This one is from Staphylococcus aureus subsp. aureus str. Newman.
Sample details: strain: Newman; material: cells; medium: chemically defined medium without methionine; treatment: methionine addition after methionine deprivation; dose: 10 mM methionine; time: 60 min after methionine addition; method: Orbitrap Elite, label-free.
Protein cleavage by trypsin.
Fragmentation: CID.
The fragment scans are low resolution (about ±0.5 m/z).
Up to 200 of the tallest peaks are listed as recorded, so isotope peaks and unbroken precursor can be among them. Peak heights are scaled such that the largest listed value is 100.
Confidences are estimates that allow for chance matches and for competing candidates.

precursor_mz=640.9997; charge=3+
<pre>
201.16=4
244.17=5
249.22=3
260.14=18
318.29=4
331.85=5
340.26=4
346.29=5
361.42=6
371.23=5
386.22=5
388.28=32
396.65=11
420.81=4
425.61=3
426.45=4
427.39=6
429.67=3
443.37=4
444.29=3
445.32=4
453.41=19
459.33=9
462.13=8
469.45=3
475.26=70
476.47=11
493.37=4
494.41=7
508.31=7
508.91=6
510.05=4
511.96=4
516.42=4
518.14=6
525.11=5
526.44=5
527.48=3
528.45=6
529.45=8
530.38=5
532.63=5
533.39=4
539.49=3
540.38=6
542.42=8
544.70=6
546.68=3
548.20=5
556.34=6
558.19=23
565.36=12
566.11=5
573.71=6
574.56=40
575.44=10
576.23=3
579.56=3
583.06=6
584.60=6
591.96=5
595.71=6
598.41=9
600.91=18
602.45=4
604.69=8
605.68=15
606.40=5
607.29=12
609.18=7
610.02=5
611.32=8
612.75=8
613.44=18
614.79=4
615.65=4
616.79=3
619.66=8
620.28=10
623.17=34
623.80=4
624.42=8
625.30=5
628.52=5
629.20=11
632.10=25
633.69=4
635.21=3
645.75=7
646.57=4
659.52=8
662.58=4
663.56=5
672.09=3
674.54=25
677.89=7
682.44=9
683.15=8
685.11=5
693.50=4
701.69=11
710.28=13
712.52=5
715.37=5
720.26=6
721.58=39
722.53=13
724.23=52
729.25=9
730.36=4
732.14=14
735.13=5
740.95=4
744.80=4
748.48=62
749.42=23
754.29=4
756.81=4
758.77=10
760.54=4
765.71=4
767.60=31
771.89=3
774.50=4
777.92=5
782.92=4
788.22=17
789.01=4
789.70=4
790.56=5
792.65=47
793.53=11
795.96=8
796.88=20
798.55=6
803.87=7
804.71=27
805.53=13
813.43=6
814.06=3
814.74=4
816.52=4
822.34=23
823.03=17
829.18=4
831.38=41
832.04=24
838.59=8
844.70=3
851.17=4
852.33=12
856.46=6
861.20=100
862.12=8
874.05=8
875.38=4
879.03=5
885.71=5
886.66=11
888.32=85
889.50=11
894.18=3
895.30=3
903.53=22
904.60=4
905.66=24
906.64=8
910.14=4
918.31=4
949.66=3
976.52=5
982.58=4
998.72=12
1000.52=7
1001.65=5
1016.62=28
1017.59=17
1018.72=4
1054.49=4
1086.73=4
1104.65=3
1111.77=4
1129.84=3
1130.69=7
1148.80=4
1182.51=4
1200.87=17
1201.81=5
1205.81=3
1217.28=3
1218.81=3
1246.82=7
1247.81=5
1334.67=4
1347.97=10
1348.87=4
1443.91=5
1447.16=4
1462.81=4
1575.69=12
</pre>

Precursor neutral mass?
1919.977 Da, found by subtracting 1.00728 from the m/z and multiplying the difference by 3.

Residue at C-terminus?
Lysine, K.

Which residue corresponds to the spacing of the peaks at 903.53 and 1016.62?
The difference is 113.09, which corresponds to leucine or isoleucine (L/I), residue mass 113.08.

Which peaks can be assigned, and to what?
861.20 (y15²⁺), 888.32 (b16²⁺), 475.26 (y4), 724.23 (b13²⁺), 792.65 (y7), 831.38 (b15²⁺), 574.56 (y5 or y10²⁺), 721.58 (y6), 623.17 (y11-H2O²⁺), 388.28 (y3), 767.60 (b14²⁺), 1016.62 (b9), 632.10 (y11²⁺), 674.54 (b12²⁺), 905.66 (y8), 903.53 (b8), 796.88 (y14²⁺), 453.41 (y8²⁺), 260.14 (y2), 600.91 (b11²⁺), 1017.59 (b9 M+1), 1200.87 (b11), 732.14 (y13²⁺), 722.53 (y6 M+1), 565.36 (b10²⁺ or y10-H2O²⁺), 793.53 (y7 M+1), 758.77 (b14-H2O²⁺), 459.33 (b4), 682.44 (y12²⁺), 659.52 (b6), 906.64 (y8 M+1), 1201.81 (b11 M+1), 201.16 (b2), 904.60 (b8 M+1)

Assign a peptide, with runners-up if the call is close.
SIEEVTDEILAM[Oxidation]VSQIK
Conf.: 99%

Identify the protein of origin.
Cytidylate kinase (cmk, A6QH26), residues 203 to 219.

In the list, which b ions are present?
b2, b4, b6, b8, b9, b11, b12, b13, b14, b15 and b16.

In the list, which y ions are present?
y2, y3, y4, y6, y7, y8, y11, y12, y13, y14 and y15.

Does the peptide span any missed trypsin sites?
No site was missed.